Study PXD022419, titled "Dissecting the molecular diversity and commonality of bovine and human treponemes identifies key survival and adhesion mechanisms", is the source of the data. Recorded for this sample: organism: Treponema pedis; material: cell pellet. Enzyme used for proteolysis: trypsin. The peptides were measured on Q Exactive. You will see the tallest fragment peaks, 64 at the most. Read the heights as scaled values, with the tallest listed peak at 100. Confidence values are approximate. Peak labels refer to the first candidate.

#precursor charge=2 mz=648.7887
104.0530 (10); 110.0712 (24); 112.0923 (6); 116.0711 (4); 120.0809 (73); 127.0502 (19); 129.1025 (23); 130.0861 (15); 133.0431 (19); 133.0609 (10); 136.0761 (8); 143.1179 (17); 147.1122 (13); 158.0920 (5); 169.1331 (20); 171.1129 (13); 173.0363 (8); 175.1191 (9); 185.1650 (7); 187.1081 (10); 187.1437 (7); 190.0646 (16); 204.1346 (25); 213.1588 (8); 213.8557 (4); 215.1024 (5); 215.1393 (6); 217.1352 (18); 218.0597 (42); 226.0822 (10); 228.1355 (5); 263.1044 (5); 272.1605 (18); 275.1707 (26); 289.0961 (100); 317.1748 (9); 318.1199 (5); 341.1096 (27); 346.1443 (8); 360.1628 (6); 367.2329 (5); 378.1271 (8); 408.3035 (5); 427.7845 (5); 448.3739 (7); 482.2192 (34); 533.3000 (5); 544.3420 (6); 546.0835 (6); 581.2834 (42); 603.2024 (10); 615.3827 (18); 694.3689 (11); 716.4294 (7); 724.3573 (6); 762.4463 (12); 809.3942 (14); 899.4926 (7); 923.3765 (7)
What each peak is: 120.0809 F immonium, 581.2834 y4, 482.2192 y3, 341.1096 b3, 133.0431 C(cam) immonium, 809.3942 y6, 694.3689 y5, 226.0822 b2, 603.2024 b5, 175.1191 y1, 378.1271 internal-DFD, 318.1199 y2-NH3, 158.0920 y1-NH3
Candidate peptides:
- [Gln->pyro-Glu]-QNDFDIVFC[Carbamidomethyl]R	99%
Elemental formula: C57H81N15O18S
Calculated mass: 1295.5605 Da
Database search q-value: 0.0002
Measured neutral mass: 1295.563 Da
Residues whose order the peaks leave open: Q1-N2, F8-C9
Probable second peptide in the scan: C[Carbamidomethyl]GAVLMVDMAHFAGLVAGK (3+), giving 147.1122 y1, 204.1346 y2, 218.0597 b2, 275.1707 y3, 289.0961 b3, 544.3420 y6, 615.3827 y7, 762.4463 y8